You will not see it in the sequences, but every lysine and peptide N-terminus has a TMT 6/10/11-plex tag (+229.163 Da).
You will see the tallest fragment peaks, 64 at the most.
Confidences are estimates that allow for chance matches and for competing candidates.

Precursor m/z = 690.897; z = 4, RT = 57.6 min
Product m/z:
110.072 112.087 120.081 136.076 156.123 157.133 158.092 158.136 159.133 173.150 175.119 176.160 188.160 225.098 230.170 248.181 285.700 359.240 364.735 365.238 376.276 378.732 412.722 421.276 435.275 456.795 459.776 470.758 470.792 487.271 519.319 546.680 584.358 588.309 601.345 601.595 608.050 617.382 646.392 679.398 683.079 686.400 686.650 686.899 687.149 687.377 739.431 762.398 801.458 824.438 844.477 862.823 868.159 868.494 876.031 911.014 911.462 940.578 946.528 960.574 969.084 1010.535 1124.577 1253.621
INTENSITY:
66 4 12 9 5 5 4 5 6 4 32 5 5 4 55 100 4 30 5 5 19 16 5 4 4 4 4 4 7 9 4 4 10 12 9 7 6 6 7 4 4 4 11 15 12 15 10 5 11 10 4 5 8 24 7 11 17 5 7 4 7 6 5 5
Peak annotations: imm H = 110.07, imm R-NH3 = 112.09, y1-NH3 = 158.09, y1 = 175.12, internal SH = 225.10, whole tag = 230.17, b3++ = 285.70, y3 = 359.24, b5++ = 378.73, y7++ = 412.72, b6++ = 435.28, b7++ = 470.79, b8++ = 519.32, b12+++ = 584.36, y5 = 588.31, internal KEN = 601.35, b13+++ = 617.38, b14+++ = 646.39, precursor-H2O++++ = 686.40, precursor-NH3++++ = 686.65, precursor-NH3++++ isotope = 686.90, precursor-NH3++++ 2nd isotope = 687.15, y6 = 687.38, b5-NH3 = 739.43, b18+++ = 801.46, y7 = 824.44, b20+++ = 862.82, b12++ = 876.03, y14++ = 911.01, y8 = 911.46, b7 = 940.58, y15++ = 946.53, b14-NH3++ = 960.57, b14++ = 969.08, y9 = 1010.54, y10 = 1124.58, y11 = 1253.62
Best hit: ALRGEIAPLKENVSHVNDLAR
P(correct): 99%
Modifications: only the fixed ones | Formula: C115[13C]8H208N34[15N]2O35 | Theoretical neutral mass: 2759.5812 Da | Intensity explained: 62% | Backbone bonds with an ion: 14 of 20 | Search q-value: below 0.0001 | Protein match: Dystrophin (DMD, A0A9L0RJK9) | Position in protein: 3115-3135 | Order not fixed by the main ion series: A1-R3, G4-E5, L9-K10, N17-D18, L19-A20

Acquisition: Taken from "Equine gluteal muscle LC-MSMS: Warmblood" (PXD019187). Taxonomy: Equus caballus. Conditions of this sample: strain: Warmblood; material: gluteus medius muscle; mixed groups: myofibrillar myopathy and control horses in one TMT10 set; extract: RIPA buffer protein extract, tryptic peptides. Protein digestion was performed with trypsin. MS used: Q Exactive HF.